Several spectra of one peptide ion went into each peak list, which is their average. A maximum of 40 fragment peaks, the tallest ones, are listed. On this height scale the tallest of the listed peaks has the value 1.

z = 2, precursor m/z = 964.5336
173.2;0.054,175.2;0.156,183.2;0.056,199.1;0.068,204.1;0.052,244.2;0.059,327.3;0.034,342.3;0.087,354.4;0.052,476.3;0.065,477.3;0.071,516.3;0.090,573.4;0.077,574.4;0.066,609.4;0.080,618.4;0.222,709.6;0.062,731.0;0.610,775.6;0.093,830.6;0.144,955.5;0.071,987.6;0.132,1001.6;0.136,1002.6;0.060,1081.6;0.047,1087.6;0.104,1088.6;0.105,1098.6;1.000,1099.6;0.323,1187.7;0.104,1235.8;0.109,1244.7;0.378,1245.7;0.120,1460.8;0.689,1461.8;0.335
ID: IQLIPQHPPEGVTLTER (90%)
Bonds covered: 6 of 16
Annotated peaks: 175.2 (y1); 327.3 (a3); 609.4 (y11-H2O++); 618.4 (y11++); 731.0 (y13++); 775.6 (y7); 830.6 (b7); 955.5 (prec-H2O++); 1001.6 (y9); 1002.6 (y9 isotope); 1081.6 (y10-NH3); 1098.6 (y10); 1099.6 (y10 isotope); 1235.8 (y11); 1460.8 (y13); 1461.8 (y13 isotope)

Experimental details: The biological material was derived from Zea mays. Fragmentation was done with HCD. Fragments were measured at unit resolution, so match them within 0.5 m/z.